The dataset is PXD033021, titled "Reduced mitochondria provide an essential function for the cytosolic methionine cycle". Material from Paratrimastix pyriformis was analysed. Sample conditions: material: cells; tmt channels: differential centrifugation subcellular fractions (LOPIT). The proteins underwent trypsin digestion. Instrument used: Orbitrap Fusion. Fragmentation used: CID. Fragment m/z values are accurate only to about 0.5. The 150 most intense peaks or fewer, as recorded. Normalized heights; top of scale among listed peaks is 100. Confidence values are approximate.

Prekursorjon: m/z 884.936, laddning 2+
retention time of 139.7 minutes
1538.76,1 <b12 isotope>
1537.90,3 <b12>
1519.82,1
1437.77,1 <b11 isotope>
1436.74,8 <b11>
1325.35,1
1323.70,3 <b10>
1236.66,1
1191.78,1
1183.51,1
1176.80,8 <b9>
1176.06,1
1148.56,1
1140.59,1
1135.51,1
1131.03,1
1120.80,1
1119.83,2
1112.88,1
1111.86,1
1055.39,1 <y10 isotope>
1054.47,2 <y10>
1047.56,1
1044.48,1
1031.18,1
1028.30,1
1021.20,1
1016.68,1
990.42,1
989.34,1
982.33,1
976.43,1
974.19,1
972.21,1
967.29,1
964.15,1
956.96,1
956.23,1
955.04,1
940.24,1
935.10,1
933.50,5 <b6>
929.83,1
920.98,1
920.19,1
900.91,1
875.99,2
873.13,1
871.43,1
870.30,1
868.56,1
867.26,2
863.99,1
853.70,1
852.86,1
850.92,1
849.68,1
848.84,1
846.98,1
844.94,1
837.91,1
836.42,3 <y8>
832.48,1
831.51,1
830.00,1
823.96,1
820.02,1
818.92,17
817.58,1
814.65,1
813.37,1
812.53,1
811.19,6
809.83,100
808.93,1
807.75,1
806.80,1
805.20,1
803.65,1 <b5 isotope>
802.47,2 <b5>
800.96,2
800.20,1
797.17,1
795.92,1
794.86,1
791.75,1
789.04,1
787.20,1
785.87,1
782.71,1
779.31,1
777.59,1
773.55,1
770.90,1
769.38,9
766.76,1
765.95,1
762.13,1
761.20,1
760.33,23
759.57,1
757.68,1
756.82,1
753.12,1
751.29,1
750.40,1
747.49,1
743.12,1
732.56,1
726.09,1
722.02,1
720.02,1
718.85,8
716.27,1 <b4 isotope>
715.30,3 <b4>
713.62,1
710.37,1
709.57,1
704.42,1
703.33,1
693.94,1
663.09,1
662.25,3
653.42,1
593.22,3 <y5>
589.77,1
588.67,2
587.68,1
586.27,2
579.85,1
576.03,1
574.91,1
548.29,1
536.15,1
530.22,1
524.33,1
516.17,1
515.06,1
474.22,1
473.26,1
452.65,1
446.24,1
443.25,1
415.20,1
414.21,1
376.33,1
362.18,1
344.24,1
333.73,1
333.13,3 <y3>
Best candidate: [+229.1629]-DQIESMGGEFLTVN (very strong, 99%)
Modifications: a TMT 6/10/11-plex tag on the N-terminus | Calculated mass: 1767.8552 Da | Share of listed intensity explained: 16% | Bonds covered: 7 of 13 | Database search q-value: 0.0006 | Protein: NAD(P) transhydrogenase, mitochondrial (PAPYR_8461, B0F474) | Location: 743-756 | Observed mass: 1767.857 Da | Termini: one end was not made by the enzyme